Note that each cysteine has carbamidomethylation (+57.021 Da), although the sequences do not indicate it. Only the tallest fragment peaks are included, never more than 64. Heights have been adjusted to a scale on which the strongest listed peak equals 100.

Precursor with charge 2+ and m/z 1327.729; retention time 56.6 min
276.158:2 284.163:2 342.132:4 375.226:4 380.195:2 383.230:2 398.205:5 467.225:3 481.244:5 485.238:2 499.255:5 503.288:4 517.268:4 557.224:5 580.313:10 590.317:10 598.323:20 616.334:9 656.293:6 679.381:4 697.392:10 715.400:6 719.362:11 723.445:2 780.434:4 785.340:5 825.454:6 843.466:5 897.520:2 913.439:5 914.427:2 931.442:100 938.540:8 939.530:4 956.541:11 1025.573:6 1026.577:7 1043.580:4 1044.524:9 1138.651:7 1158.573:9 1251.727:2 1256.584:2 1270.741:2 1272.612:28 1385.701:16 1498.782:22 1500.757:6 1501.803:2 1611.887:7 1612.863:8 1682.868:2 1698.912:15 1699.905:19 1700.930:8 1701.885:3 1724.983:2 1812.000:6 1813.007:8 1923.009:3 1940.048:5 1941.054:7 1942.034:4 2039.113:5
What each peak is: y2 +EK at 276.158, y3 +V at 375.226, y4 +Q at 503.288, y5 +S at 590.317, y6 +E at 719.362, y8 +PD at 931.442, y9 +I at 1044.524, y10 +N at 1158.573, y11 +N at 1272.612, y12 +I at 1385.701, y13 +L at 1498.782, y14 +I at 1611.887, y15 +S at 1698.912, y16 +L at 1812.000, y17 +Q at 1940.048, y18 +V at 2039.113, b6 at 517.268, b7 +V at 616.334, b8 +V at 715.400, b9 +Q at 843.466, b10 +L at 956.541, b11 +S at 1043.580, y8-H2O at 913.439, y17-NH3 at 1923.009, b5-H2O at 398.205, b6-H2O at 499.255, b7-H2O at 598.323, b8-H2O at 697.392, b9-H2O at 825.454, b10-H2O at 938.540, b10-NH3 at 939.530, b11-H2O at 1025.573, b12-H2O at 1138.651, b13-H2O at 1251.727, PDE internal at 342.132, PDESQ internal at 557.224, PDESQV internal at 656.293, b11-H2O M+1 at 1026.577, y15 M+1 at 1699.905, y16 M+1 at 1813.007, y17 M+1 at 1941.054
Likeliest peptide: GSASLTVVQLSILINNIPDESQVEK (confidence 0.99)
Mods: none; Elemental formula: C115H196N30O41; Calculated monoisotopic mass: 2653.4174 Da; Matched intensity: 83%; Bond coverage: 17 of 24

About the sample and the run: Sample organism: Homo sapiens. Ions fragmented via HCD.